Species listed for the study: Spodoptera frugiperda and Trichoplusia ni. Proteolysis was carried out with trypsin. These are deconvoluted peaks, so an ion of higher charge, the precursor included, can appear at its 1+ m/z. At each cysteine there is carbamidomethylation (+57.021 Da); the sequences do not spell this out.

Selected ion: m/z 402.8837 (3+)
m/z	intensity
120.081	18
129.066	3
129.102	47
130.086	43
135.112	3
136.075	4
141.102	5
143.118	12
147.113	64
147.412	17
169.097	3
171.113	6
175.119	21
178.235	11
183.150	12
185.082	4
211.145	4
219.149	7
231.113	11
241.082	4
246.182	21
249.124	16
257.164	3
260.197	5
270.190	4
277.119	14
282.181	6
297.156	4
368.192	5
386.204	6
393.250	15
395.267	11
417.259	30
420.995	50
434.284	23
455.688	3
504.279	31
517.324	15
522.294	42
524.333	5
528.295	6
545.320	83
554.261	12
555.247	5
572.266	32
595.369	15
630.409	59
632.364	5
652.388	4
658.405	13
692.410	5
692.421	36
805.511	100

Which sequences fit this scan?
KQEEGIEFVK (almost certain)

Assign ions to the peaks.
y1 at 147.11; y2 at 246.18; y3 at 393.25; y4 at 522.29; b2 at 257.16; b3 at 386.20; b5 at 572.27; y1-H2O at 129.10; y1-NH3 at 130.09; y4-H2O at 504.28; b2-H2O²⁺ at 120.08; b3-H2O at 368.19; b4-H2O²⁺ at 249.12; b5-H2O at 554.26; b5-NH3 at 555.25